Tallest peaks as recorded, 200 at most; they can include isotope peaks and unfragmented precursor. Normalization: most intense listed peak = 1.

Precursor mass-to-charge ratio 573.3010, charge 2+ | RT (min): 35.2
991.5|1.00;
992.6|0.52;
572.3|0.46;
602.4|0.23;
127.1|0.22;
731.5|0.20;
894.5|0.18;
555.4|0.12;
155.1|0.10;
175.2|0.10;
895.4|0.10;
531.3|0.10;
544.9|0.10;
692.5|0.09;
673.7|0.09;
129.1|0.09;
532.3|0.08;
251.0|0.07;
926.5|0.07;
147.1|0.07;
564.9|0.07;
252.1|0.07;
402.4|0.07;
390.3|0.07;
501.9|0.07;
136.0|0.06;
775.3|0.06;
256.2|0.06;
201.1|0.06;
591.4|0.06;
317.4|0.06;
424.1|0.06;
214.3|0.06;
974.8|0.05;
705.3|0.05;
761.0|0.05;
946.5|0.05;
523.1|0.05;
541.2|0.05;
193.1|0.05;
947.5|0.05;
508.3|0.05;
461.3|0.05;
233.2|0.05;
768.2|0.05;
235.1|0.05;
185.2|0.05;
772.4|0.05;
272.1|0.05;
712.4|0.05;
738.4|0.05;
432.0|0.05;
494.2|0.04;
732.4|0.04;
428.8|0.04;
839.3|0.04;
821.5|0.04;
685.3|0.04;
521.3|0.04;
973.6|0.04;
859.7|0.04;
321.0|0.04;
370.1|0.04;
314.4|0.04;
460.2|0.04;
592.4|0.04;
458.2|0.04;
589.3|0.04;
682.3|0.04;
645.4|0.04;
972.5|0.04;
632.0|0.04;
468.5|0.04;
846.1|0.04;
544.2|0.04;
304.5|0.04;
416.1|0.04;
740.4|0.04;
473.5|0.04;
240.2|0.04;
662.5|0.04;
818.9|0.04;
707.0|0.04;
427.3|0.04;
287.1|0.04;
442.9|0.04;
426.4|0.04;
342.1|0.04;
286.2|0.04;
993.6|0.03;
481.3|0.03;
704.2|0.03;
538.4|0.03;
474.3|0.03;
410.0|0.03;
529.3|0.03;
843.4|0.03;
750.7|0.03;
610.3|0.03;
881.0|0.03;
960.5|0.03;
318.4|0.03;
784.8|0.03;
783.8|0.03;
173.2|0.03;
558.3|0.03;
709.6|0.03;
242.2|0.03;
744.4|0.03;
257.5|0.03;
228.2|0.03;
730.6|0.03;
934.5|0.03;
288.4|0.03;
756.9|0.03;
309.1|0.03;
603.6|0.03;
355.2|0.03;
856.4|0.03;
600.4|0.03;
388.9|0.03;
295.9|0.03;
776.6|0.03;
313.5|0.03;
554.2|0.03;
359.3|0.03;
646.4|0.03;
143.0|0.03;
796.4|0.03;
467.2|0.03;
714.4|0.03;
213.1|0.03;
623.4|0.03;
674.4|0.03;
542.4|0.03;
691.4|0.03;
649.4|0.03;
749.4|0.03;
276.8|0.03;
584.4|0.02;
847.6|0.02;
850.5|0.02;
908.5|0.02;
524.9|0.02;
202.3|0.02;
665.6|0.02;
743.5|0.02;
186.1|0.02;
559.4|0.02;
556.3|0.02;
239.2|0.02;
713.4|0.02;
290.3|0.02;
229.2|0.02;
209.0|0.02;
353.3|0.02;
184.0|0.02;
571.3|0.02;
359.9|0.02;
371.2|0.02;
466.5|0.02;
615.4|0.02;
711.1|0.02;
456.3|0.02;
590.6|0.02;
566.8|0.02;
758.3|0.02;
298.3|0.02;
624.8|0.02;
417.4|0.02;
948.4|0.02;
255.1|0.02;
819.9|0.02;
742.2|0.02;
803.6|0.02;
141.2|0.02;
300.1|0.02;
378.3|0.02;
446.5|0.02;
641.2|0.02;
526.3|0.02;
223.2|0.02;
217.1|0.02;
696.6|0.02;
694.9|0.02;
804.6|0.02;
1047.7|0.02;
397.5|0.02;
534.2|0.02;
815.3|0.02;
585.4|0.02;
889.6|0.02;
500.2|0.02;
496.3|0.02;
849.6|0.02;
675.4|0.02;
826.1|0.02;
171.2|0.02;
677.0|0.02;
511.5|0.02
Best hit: GPPYEAATALR
Estimated probability: 0.99
Other candidates: none in contention
PTMs: none
Chemical formula: C51H80N14O16
Measured neutral mass: 1144.587 Da
Labelled peaks:
- y1, 175.2
- y5, 531.3
- y6, 602.4
- y7, 731.5
- y8, 894.5
- y9, 991.5
- y10^2+, 544.9
- b2, 155.1
- a2, 127.1
- y7 isotope, 732.4
- y8 isotope, 895.4
- y9 isotope, 992.6

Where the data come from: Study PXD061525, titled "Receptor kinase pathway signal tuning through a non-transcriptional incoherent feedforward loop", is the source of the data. Biological source: Arabidopsis thaliana. Sample conditions: treatment: CLE45 peptide; material: roots; dose: 20 nM; time: 3 h treatment; extract: anti-GFP immunoprecipitate, gel lane 15-250 kDa. enzyme=trypsin. Data acquired on Orbitrap Fusion. Fragment tolerance: 0.5 m/z.